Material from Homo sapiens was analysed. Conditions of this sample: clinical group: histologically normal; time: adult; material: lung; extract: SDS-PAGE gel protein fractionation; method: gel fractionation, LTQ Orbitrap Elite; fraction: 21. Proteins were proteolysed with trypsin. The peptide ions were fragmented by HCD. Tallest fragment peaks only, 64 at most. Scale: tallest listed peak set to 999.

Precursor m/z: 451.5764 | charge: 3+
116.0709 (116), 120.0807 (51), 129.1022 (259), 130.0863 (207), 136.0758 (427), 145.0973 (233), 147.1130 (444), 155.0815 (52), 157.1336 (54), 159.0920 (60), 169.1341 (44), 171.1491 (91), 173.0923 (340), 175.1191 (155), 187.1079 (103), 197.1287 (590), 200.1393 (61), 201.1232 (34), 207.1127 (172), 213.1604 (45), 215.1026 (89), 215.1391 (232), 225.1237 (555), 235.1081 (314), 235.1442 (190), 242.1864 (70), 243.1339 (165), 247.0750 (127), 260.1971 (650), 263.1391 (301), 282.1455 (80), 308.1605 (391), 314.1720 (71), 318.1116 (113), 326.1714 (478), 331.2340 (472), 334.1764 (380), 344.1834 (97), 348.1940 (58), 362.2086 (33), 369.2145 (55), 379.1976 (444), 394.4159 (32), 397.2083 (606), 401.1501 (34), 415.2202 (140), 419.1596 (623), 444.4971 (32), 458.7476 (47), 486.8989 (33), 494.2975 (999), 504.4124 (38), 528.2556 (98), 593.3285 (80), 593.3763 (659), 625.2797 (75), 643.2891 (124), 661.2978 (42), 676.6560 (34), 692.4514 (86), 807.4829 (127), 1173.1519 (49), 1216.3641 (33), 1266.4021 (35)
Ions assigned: 116.0709 a1, 129.1022 y1-H2O, 130.0863 y1-NH3, 136.0758 immonium Y, 145.0973 int(TA-CO), 147.1130 y1, 155.0815 int(TA-H2O), 173.0923 int(TA), 187.1079 int(DV-CO), 201.1232 int(VT), 207.1127 int(YA-CO), 215.1026 int(DV), 215.1391 a2, 225.1237 b2-H2O, 235.1081 int(YA), 235.1442 int(VY-CO), 242.1864 y2-H2O, 243.1339 b2, 247.0750 int(MD), 260.1971 y2, 263.1391 int(VY), 314.1720 int(DVV), 318.1116 int(AMD), 326.1714 b3-H2O, 331.2340 y3, 334.1764 int(VYA), 344.1834 b3, 348.1940 int(YAL), 362.2086 int(VVY), 397.2083 b4-H2O, 415.2202 b4, 419.1596 int(TAMD), 494.2975 y4
Match: [Acetyl]-TVTAMDVVYALK, probability 0.99
Mods: acetylation on the N-terminus
Calculated mass: 1351.7057 Da
Precursor mass error: +1.2 ppm
Matched intensity: 71%
Backbone bonds with an ion: 7 of 11
Taxon: Homo sapiens
Residues the ladder does not order: T1-V2, M5-V8